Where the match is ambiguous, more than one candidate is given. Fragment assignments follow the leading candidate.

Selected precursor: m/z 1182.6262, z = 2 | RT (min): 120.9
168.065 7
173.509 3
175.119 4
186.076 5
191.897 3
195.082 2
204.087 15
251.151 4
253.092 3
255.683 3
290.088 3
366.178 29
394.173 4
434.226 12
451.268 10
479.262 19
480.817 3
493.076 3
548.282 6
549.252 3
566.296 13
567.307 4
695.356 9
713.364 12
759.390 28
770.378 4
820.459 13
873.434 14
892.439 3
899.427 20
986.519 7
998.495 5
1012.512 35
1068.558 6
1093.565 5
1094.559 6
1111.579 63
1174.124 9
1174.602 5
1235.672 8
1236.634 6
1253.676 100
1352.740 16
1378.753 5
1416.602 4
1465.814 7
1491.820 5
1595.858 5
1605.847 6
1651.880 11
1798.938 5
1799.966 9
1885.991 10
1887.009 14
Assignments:
m/z 434.226: y4
m/z 549.252: y5
m/z 759.390: y7
m/z 873.434: y8
m/z 986.519: y9
m/z 1253.676: y12
m/z 1352.740: y13
m/z 1465.814: y14
m/z 1651.880: y16
m/z 1798.938: y17
m/z 1885.991: y18
m/z 1068.558: y20++
m/z 366.178: b3
m/z 479.262: b4
m/z 566.296: b5
m/z 713.364: b6
m/z 770.378: b7
m/z 899.427: b8
m/z 1012.512: b9
m/z 1111.579: b10
m/z 1378.753: b13
m/z 1491.820: b14
m/z 1605.847: b15
m/z 1235.672: y12-H2O
m/z 1236.634: y12-NH3
m/z 548.282: b5-H2O
m/z 695.356: b6-H2O
m/z 1093.565: b10-H2O
m/z 451.268: a4
m/z 1174.124: precursor-NH3++
m/z 251.151: internal HL
m/z 253.092: internal DH
m/z 567.307: b5 13C
m/z 1094.559: b10-H2O 13C
m/z 1799.966: y17 13C
m/z 1887.009: y18 13C
Possible identities: {"IDHLSFGELVPGIINPLDGTEK": 0.99}
Modified residues: none | Error: +0.2 ppm | Share of listed intensity explained: 85% | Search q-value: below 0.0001 | Source protein: Endoplasmic reticulum-Golgi intermediate compartment protein 2 (Ergic2, Q9CR89) | Species: Mus musculus | Precursor neutral mass: 2363.238 Da | Order not shown by the fragments: I1-D2, P11-I13, P16-L17, G19-K22

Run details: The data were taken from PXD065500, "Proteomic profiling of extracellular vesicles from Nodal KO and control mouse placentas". The sample material stems from Mus musculus. Sample conditions: material: placental extracellular vesicles; time: embryonic day 10.5; extract: size exclusion chromatography EVs, gel band. The digesting enzyme was trypsin. Instrument | Orbitrap Fusion.